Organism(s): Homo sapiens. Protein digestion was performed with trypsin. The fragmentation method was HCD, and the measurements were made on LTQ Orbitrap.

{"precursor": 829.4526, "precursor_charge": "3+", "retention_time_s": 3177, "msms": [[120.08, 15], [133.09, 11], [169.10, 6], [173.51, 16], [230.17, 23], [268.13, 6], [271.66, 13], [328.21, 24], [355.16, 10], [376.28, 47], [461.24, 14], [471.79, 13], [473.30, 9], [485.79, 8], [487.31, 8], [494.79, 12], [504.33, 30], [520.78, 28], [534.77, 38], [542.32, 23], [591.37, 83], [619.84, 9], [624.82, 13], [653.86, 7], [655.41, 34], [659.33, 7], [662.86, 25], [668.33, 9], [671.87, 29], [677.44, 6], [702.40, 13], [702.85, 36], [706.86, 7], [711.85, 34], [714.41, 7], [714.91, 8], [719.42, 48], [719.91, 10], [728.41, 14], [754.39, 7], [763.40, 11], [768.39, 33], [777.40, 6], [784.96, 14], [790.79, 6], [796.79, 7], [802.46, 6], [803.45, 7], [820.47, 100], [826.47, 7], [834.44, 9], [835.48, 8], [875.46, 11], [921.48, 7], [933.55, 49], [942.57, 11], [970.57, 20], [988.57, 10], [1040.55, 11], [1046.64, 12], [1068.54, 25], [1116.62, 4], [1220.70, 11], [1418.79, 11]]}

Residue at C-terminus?
It is lysine (K).

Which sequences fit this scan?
{"(tmt)-SRS(ph)LPAFPTSSLLTQSQK(tmt)": "95%"}

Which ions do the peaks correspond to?
imm. F at 120.08, int(PA) at 169.10, tag ion at 230.17, b3-H3PO4++ at 271.66, b4-H3PO4++ at 328.21, y1+ at 376.28, b6++ at 461.24, b2+ at 473.30, b7-H3PO4++ at 485.79, y2-NH3+ at 487.31, y2+ at 504.33, b7++ at 534.77, b3-H3PO4+ at 542.32, y3+ at 591.37, b9-H2O++ at 624.82, b4-H3PO4+ at 655.41, b10-H2O++ at 668.33, b11-H3PO4++ at 671.87, y4-NH3+ at 702.40, b11-H2O++ at 711.85, y4+ at 719.42, b12-H3PO4++ at 728.41, b12-H2O++ at 768.39, b12++ at 777.40, b13-H3PO4++ at 784.96, precursor-H3PO4+++ at 796.79, y5-H2O+ at 802.46, y5-NH3+ at 803.45, y5+ at 820.47, b14-H3PO4++ at 835.48, b14-H2O++ at 875.46, b6+ at 921.48, y6+ at 933.55, b7-H3PO4+ at 970.57, a7+ at 1040.55, y7+ at 1046.64, b7+ at 1068.54, y9+ at 1220.70, y11+ at 1418.79

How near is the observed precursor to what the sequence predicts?
The calculated value is m/z 829.4522, and the resulting error is +0.5 ppm.